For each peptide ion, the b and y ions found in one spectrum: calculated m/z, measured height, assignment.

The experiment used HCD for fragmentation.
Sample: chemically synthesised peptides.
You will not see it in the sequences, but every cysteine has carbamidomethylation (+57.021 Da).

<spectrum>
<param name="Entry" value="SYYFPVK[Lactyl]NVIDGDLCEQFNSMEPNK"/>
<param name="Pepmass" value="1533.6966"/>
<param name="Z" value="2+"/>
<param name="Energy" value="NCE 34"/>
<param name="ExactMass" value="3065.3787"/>
<msms>
<ion mz="1223.536" intensity="12" assignment="y10"/>
<ion mz="1094.494" intensity="10" assignment="y9"/>
<ion mz="966.435" intensity="18" assignment="y8"/>
<ion mz="819.367" intensity="28" assignment="y7"/>
<ion mz="705.324" intensity="23" assignment="y6"/>
<ion mz="658.287" intensity="5" assignment="b5"/>
<ion mz="618.292" intensity="11" assignment="y5"/>
<ion mz="561.234" intensity="9" assignment="b4"/>
<ion mz="487.251" intensity="16" assignment="y4"/>
<ion mz="414.166" intensity="74" assignment="b3"/>
<ion mz="358.208" intensity="100" assignment="y3"/>
<ion mz="261.156" intensity="23" assignment="y2"/>
<ion mz="251.103" intensity="82" assignment="b2"/>
<ion mz="147.113" intensity="7" assignment="y1"/>
</msms>
</spectrum>

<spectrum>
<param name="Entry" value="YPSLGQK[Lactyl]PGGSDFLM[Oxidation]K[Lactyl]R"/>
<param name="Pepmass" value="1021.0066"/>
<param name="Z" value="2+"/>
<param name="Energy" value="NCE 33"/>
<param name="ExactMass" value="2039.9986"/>
<msms>
<ion mz="1780.890" intensity="4" assignment="y15"/>
<ion mz="1580.774" intensity="14" assignment="y13"/>
<ion mz="1523.752" intensity="4" assignment="y12"/>
<ion mz="1395.694" intensity="14" assignment="y11"/>
<ion mz="1195.578" intensity="100" assignment="y10"/>
<ion mz="1098.525" intensity="6" assignment="y9"/>
<ion mz="1041.503" intensity="4" assignment="y8"/>
<ion mz="984.482" intensity="2" assignment="y7"/>
<ion mz="939.475" intensity="6" assignment="y16++"/>
<ion mz="897.450" intensity="2" assignment="y6"/>
<ion mz="847.433" intensity="4" assignment="y14++"/>
<ion mz="846.436" intensity="16" assignment="b7"/>
<ion mz="782.423" intensity="12" assignment="y5"/>
<ion mz="698.350" intensity="5" assignment="y11++"/>
<ion mz="646.320" intensity="12" assignment="b6"/>
<ion mz="635.354" intensity="2" assignment="y4"/>
<ion mz="598.292" intensity="3" assignment="y10++"/>
<ion mz="522.270" intensity="3" assignment="y3"/>
<ion mz="518.261" intensity="4" assignment="b5"/>
<ion mz="461.239" intensity="8" assignment="b4"/>
<ion mz="375.235" intensity="4" assignment="y2"/>
<ion mz="348.155" intensity="15" assignment="b3"/>
<ion mz="261.123" intensity="12" assignment="b2"/>
<ion mz="175.119" intensity="9" assignment="y1"/>
</msms>
</spectrum>

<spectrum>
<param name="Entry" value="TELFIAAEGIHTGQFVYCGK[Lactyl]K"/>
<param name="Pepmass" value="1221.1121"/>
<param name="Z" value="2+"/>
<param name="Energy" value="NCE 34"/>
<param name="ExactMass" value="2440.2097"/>
<msms>
<ion mz="1714.880" intensity="10" assignment="b16"/>
<ion mz="1615.812" intensity="12" assignment="b15"/>
<ion mz="1566.773" intensity="8" assignment="y13"/>
<ion mz="1468.743" intensity="8" assignment="b14"/>
<ion mz="1283.663" intensity="7" assignment="b12"/>
<ion mz="1182.615" intensity="8" assignment="b11"/>
<ion mz="932.472" intensity="7" assignment="b9"/>
<ion mz="746.408" intensity="6" assignment="b7"/>
<ion mz="727.344" intensity="8" assignment="y5"/>
<ion mz="698.838" intensity="8" assignment="y11++"/>
<ion mz="675.371" intensity="5" assignment="b6"/>
<ion mz="604.334" intensity="7" assignment="b5"/>
<ion mz="491.250" intensity="50" assignment="b4"/>
<ion mz="404.250" intensity="29" assignment="y3"/>
<ion mz="347.229" intensity="22" assignment="y2"/>
<ion mz="344.182" intensity="97" assignment="b3"/>
<ion mz="231.098" intensity="100" assignment="b2"/>
<ion mz="147.113" intensity="11" assignment="y1"/>
</msms>
</spectrum>

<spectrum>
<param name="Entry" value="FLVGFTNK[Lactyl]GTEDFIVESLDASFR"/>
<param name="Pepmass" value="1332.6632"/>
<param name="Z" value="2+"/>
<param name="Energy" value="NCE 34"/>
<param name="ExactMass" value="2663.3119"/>
<msms>
<ion mz="1685.802" intensity="35" assignment="y15"/>
<ion mz="1628.780" intensity="12" assignment="y14"/>
<ion mz="1528.732" intensity="19" assignment="b13"/>
<ion mz="1527.733" intensity="13" assignment="y13"/>
<ion mz="1398.690" intensity="21" assignment="y12"/>
<ion mz="1283.663" intensity="33" assignment="y11"/>
<ion mz="1137.594" intensity="33" assignment="b10"/>
<ion mz="1136.595" intensity="31" assignment="y10"/>
<ion mz="1023.511" intensity="62" assignment="y9"/>
<ion mz="924.442" intensity="53" assignment="y8"/>
<ion mz="795.400" intensity="55" assignment="y7"/>
<ion mz="708.367" intensity="9" assignment="y6"/>
<ion mz="595.283" intensity="23" assignment="y5"/>
<ion mz="480.257" intensity="100" assignment="y4"/>
<ion mz="417.250" intensity="10" assignment="b4"/>
<ion mz="409.219" intensity="18" assignment="y3"/>
<ion mz="322.187" intensity="13" assignment="y2"/>
<ion mz="261.160" intensity="56" assignment="b2"/>
<ion mz="175.119" intensity="32" assignment="y1"/>
</msms>
</spectrum>